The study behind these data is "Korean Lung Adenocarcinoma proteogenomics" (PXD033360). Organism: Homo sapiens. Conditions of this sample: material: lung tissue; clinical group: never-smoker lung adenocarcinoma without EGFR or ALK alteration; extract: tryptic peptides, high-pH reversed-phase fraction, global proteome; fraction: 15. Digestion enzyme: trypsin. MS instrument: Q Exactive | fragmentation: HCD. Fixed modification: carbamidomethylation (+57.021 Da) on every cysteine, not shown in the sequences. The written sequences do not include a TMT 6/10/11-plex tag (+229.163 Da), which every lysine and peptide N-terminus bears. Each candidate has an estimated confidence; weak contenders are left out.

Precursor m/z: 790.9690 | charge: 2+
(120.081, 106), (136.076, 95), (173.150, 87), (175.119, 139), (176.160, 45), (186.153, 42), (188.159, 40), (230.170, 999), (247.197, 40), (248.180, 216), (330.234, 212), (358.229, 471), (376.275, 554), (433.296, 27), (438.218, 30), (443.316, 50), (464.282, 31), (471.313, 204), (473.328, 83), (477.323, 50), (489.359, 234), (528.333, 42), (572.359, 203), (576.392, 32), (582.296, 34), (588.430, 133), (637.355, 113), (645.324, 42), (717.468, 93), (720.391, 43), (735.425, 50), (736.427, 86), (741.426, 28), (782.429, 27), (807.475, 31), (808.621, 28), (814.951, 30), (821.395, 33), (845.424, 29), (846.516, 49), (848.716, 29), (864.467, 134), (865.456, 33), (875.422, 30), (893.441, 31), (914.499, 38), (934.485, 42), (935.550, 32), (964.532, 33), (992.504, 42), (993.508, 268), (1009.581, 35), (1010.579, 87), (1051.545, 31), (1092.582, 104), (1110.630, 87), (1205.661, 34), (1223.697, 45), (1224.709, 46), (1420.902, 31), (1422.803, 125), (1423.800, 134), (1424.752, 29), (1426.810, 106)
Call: QLTYEEVLK
Chance of being right: 0.99
Other contenders: nothing close
Mods: only the fixed ones
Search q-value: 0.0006
Specificity: one end was not made by the enzyme
Explained peaks:
- 136.076: Y immonium
- 230.170: whole tag
- 330.234: a1
- 358.229: b1
- 376.275: y1
- 443.316: a2
- 471.313: b2
- 489.359: y2
- 572.359: b3
- 588.430: y3
- 717.468: y4
- 735.425: b4
- 846.516: y5
- 864.467: b5
- 993.508: b6
- 1009.581: y6
- 1092.582: b7
- 1110.630: y7
- 1205.661: b8
- 1223.697: y8
- 1224.709: y8 13C